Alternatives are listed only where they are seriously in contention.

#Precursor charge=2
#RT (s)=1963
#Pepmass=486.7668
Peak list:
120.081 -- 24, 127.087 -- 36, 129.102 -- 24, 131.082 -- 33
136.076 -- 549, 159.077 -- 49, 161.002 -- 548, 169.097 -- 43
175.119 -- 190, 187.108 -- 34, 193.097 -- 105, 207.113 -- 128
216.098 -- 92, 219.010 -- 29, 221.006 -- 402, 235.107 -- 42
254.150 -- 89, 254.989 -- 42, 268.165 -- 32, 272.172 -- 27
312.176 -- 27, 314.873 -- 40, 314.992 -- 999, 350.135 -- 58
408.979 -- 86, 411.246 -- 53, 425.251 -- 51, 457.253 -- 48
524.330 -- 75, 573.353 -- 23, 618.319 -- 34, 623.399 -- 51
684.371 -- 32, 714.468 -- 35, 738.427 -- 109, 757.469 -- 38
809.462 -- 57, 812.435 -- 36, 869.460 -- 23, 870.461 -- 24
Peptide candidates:
1) YADVLVHR: 0.50
2) YADVIVHR: 0.50
Mass alone cannot separate the I and L versions.
Neutral mass: 971.519 Da
Fragment ions (top candidate): 136.076 imm Y | 175.119 y1+ | 207.113 a2+ | 235.107 b2+ | 312.176 y2+ | 350.135 b3+ | 411.246 y3+ | 524.330 y4+ | 623.399 y5+ | 738.427 y6+ | 809.462 y7+

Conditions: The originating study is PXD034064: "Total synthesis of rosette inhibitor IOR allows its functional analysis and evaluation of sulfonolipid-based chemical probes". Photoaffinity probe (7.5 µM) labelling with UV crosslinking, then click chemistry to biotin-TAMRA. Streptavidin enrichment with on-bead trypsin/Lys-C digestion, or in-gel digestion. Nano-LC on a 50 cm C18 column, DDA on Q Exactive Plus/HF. The proteins had been digested by trypsin.